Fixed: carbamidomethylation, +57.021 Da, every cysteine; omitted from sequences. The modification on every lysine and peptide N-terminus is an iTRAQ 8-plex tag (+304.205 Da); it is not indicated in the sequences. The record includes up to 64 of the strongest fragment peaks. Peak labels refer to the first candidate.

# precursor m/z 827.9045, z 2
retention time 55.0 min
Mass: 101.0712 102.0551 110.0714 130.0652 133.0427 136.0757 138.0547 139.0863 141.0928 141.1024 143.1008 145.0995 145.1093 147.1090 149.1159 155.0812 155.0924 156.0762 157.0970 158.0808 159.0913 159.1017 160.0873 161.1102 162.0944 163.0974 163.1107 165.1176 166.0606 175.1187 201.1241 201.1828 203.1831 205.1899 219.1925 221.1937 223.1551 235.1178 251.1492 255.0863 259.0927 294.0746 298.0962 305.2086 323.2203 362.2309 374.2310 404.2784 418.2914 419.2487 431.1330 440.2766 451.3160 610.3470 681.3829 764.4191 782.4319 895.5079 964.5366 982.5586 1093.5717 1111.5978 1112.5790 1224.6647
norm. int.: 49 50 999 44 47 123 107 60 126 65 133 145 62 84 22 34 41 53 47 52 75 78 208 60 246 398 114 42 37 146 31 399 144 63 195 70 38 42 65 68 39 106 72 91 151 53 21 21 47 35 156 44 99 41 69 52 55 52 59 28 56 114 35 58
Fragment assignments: {"294.0746": "y2", "431.1330": "y3", "362.2309": "b1", "610.3470": "b3", "681.3829": "b4", "782.4319": "b5", "895.5079": "b6", "982.5586": "b7", "1111.5978": "b8", "1224.6647": "b9", "764.4191": "b5-H2O", "964.5366": "b7-H2O", "1093.5717": "b8-H2O", "102.0551": "Imm-E", "110.0714": "Imm-H", "133.0427": "Imm-C(cam)", "305.2086": "tag ion"}
Suggested sequence: GTFATLSELHCD
Chance of being right: 99%
Modifications: only the fixed ones
Elemental formula: C64[13C]7H111N18[15N]O24S
Error: -1.9 ppm
Bonds covered: 9 of 11
Organism: Homo sapiens
Precursor neutral mass: 1653.794 Da
Cleavage: one end was not made by the enzyme
Residues whose order the peaks leave open: T2-F3, C11-D12

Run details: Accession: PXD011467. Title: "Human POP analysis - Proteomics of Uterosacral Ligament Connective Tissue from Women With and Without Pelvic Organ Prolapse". Species: Homo sapiens. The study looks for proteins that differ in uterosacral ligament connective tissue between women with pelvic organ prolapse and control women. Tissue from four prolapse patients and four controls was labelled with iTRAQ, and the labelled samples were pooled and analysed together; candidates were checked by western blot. Conditions of this sample: material: uterosacral ligament connective tissue. The enzyme used for digestion was trypsin. Tandem mass spectra were obtained on Q Exactive.